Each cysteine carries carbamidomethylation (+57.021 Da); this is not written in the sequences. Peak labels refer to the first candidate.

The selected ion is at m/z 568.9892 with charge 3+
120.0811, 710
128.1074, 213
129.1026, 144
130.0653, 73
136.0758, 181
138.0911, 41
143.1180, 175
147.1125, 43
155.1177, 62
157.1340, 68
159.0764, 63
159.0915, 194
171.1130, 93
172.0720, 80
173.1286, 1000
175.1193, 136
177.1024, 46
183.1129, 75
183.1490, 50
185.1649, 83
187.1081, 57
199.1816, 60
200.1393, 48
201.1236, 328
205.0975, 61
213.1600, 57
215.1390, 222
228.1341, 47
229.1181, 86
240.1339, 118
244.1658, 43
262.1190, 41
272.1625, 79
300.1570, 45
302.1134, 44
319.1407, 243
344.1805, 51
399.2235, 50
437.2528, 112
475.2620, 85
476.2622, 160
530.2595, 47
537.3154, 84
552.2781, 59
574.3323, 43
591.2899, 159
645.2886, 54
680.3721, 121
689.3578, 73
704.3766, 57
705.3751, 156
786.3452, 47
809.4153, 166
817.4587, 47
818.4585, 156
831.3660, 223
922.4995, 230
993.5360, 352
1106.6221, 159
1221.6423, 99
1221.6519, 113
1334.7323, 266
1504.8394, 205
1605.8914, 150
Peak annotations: y1 +R = 175.1193; y3 +YV = 437.2528; y4 +D = 552.2781; y5 +K = 680.3721; y6 +E = 809.4153; y7 +L = 922.4995; y8 +A = 993.5360; y9 +L = 1106.6221; y10 +D = 1221.6519; y11 +L = 1334.7323; y13 +GL = 1504.8394; b2 +LS = 201.1236; b2-H2O = 183.1129; b3-H2O = 240.1339; a2 = 173.1286; int GL-CO = 143.1180; int GL = 171.1130; int LD = 229.1181; int DLA = 300.1570; int GLLD = 399.2235; imm(Y) = 136.0758
Putative peptide: LSGLLDLALEKDYVR (0.75); alternatively VTGLLDLALEKDYVR (0.15)
Neutral mass: 1703.946 Da

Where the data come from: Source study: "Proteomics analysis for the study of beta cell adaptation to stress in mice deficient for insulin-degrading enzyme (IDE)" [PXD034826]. Species: Mus musculus. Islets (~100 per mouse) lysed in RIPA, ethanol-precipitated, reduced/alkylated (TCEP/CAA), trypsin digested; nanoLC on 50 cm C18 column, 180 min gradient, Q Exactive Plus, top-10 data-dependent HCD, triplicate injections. Sample conditions: strain: NOD; material: pancreatic islets. Digestion protease: trypsin. Charge deconvolution was applied to those fragments whose charge was readable.